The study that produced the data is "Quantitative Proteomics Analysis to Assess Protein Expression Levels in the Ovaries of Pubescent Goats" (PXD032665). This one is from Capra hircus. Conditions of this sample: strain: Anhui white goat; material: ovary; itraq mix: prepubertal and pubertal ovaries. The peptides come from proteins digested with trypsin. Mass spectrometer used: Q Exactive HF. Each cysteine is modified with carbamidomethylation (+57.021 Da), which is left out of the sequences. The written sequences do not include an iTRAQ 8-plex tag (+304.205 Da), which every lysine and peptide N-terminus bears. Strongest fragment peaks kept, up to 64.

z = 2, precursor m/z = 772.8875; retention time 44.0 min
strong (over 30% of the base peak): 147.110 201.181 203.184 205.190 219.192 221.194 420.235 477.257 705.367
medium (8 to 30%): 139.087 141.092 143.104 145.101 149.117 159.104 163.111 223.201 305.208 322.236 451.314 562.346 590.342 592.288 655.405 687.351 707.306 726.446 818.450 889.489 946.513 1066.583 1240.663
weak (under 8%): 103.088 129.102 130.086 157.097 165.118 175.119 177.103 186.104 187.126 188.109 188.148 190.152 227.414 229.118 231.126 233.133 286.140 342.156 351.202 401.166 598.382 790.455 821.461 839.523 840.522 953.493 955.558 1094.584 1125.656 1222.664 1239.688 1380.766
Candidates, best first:
#1 SAFIDDLCGSR - good, 90%
Mods: only the fixed ones | Elemental formula: C58[13C]7H105N18[15N]O22S | Theoretical neutral mass: 1543.7607 Da | Intensity explained: 4% | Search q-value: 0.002 | Neutral mass: 1543.760 Da
Fragment annotation: y1 (175.119) | y5 (592.288) | y6 (707.306) | b6 (953.493) | b7 (1066.583)
Further peaks fit a co-eluting peptide: DGIDLAGFK, 2+, precursor 772.45. Ions: b3 (590.342) | y3 (655.405) | y4 (726.446) | b6 (889.489) | b7 (946.513)